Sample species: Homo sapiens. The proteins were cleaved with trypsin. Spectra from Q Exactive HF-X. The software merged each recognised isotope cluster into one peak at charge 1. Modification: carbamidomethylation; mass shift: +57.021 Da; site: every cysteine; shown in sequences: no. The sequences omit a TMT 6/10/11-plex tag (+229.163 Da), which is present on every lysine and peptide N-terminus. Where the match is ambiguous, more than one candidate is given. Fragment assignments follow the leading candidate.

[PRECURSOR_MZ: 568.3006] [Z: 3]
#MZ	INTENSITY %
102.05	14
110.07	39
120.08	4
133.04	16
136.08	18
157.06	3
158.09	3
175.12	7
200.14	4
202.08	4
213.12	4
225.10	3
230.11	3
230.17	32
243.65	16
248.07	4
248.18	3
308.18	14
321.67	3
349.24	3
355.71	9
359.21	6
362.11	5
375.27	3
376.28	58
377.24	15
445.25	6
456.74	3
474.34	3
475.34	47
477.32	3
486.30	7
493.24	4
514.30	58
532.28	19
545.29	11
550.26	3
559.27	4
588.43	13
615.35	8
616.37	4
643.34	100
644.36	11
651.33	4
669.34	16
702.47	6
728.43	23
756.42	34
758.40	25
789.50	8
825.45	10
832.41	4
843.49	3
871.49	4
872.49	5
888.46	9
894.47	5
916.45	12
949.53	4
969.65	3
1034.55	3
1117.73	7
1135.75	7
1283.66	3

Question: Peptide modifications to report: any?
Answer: No, none to report.

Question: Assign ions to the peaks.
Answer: y1 at 175.12 | y5 at 445.25 | y6 at 532.28 | y7 at 669.34 | y8 at 832.41 | b1 at 359.21 | b2 at 545.29 | b3 at 644.36 | b4 at 758.40 | b5 at 871.49 | b6 at 1034.55 | y1-NH3 at 158.09 | y7-H2O at 651.33 | a3 at 616.37 | a5 at 843.49 | int. SAA at 230.11 | immonium E at 102.05 | immonium H at 110.07 | immonium Y at 136.08 | tag ion at 230.17

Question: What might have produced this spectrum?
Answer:
- EWVNLYHSAAAGR, 0.99

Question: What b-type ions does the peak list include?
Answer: b1, b2, b3, b4, b5 and b6.